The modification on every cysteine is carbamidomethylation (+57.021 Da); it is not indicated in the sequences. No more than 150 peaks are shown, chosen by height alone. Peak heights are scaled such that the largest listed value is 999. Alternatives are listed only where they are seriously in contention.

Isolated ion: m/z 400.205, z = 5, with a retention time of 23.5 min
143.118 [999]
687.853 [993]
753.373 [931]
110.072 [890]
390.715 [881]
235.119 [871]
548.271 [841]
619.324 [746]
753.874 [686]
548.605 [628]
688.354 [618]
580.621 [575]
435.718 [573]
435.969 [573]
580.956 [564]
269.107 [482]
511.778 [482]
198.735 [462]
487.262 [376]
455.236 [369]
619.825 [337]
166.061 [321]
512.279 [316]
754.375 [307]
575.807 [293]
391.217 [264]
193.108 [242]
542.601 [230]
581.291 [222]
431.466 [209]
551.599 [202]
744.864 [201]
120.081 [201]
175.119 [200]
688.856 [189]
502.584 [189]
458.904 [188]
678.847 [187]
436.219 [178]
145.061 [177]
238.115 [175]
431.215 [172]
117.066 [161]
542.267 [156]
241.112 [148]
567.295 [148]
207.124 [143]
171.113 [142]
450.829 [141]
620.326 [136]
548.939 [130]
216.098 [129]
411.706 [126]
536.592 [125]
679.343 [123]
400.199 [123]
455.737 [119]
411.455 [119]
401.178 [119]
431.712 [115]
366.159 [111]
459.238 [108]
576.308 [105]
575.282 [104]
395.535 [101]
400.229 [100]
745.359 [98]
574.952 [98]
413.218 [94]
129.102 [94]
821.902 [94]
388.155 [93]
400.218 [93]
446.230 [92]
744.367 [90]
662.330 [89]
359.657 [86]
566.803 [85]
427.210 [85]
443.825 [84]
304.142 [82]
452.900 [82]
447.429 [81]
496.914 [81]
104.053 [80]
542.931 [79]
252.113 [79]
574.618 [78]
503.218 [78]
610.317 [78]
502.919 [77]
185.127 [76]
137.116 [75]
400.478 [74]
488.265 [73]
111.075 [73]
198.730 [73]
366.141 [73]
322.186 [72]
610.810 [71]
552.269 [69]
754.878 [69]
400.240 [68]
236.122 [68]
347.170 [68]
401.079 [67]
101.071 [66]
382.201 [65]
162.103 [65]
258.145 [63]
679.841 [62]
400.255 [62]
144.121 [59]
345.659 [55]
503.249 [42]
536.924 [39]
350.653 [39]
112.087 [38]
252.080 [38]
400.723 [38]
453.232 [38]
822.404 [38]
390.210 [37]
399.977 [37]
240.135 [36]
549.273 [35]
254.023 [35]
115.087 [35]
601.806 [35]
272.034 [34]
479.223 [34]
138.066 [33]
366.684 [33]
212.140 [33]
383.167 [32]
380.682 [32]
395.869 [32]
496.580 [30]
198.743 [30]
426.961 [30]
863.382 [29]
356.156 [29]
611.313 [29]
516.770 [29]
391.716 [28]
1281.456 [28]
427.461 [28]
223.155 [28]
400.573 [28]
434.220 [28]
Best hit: SGLPHMHSQLEHRPSQR (99%)
PTMs: none | Molecular formula: C83H133N31O25S | Share of listed intensity explained: 70% | Backbone bonds with an ion: 14 of 16 | Taxon: Homo sapiens | Order not fixed by the main ion series: S1-G2, S15-Q16
Interpreted peaks: 175.119 is y1; 390.210 is y3; 487.262 is y4; 322.186 is y5(2+); 390.715 is y6(2+); 455.236 is y7(2+); 511.778 is y8(2+); 575.807 is y9(2+); 619.324 is y10(2+); 413.218 is y10(3+); 687.853 is y11(2+); 458.904 is y11(3+); 753.373 is y12(2+); 502.584 is y12(3+); 821.902 is y13(2+); 548.271 is y13(3+); 580.621 is y14(3+); 145.061 is b2; 258.145 is b3; 380.682 is b7(2+); 382.201 is y6-NH3(2+); 446.230 is y7-H2O(2+); 566.803 is y9-H2O(2+); 567.295 is y9-NH3(2+); 610.317 is y10-H2O(2+); 610.810 is y10-NH3(2+); 678.847 is y11-H2O(2+); 744.367 is y12-H2O(2+); 744.864 is y12-NH3(2+); 240.135 is b3-H2O; 479.223 is b9-H2O(2+); 117.066 is a2; 143.118 is GL-CO internal; 171.113 is GL internal; 207.124 is PH-CO internal; 216.098 is SQ internal; 235.119 is PH internal; 241.112 is HM-CO internal; 269.107 is HM internal; 366.159 is PHM internal; 391.217 is HRP internal; 503.218 is PHMH internal; 101.071 is Imm-Q; 104.053 is Imm-M; 110.072 is Imm-H; 112.087 is Imm-R-NH3; 111.075 is Imm-H M+1; 144.121 is GL-CO internal M+1; 236.122 is PH internal M+1; 455.737 is y7(2+) M+1; 459.238 is y11(3+) M+1; 488.265 is y4 M+1; 502.919 is y12(3+) M+1; 503.249 is y12(3+) M+2; 512.279 is y8(2+) M+1; 548.605 is y13(3+) M+1; 548.939 is y13(3+) M+2; 549.273 is y13(3+) M+3; 576.308 is y9(2+) M+1; 580.956 is y14(3+) M+1; 581.291 is y14(3+) M+2; 611.313 is y10-NH3(2+) M+1; 619.825 is y10(2+) M+1; 620.326 is y10(2+) M+2; 679.343 is y11-H2O(2+) M+1; 679.841 is y11-H2O(2+) M+2; 688.354 is y11(2+) M+1; 688.856 is y11(2+) M+2; 745.359 is y12-NH3(2+) M+1; 753.874 is y12(2+) M+1; 754.375 is y12(2+) M+2; 754.878 is y12(2+) M+3; 822.404 is y13(2+) M+1

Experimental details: This sample is of Homo sapiens origin. Recorded for this sample: strain: HEK293; material: cells; method: SILAC labelling; fraction: 01. Proteolysis: trypsin. Peptide fragmentation: HCD.